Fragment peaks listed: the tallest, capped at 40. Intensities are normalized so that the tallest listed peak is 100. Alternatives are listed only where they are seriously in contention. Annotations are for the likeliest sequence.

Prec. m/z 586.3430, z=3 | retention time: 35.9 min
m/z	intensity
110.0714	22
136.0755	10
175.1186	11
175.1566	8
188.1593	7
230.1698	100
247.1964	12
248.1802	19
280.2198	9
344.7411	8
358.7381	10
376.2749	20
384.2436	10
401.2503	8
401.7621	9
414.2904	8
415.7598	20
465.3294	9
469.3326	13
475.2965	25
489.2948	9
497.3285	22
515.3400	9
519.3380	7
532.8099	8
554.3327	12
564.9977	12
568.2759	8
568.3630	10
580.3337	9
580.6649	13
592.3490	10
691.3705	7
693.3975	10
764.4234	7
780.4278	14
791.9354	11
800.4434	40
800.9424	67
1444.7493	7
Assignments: cleaved tag at 230.1698, b2^2 at 358.7381, y1 at 376.2749, b3^2 at 415.7598, b4^2 at 489.2948, b5^2 at 532.8099, precursor-18^3 at 580.3337, precursor-17^3 at 580.6649, y3 at 592.3490, b8^2 at 691.3705, y4 at 693.3975, y5 at 780.4278
Potential peptides:
- [TMT6plex]-K[TMT6plex]ENFSTSEK[TMT6plex], very strong
Chemical formula: C69[13C]12H132N15[15N]3O24
Calculated mass: 1755.9975 Da
Backbone bonds with an ion: 6 of 8
Residues the ladder does not order: K1-E2, S7-E8

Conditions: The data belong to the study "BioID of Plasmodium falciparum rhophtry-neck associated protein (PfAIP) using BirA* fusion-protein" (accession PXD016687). The origin of the sample is Plasmodium falciparum. The sample: material: schizont-infected erythrocytes; genotype: PfAIP-2xFKBP-GFP with mCherry-FRB-BirA* ligase; extract: streptavidin enrichment of biotinylated proteins; method: TMT labelling, nanoLC-MS/MS Q Exactive Plus, positive DDA; mixed samples: rapalog-treated and untreated. enzyme=trypsin.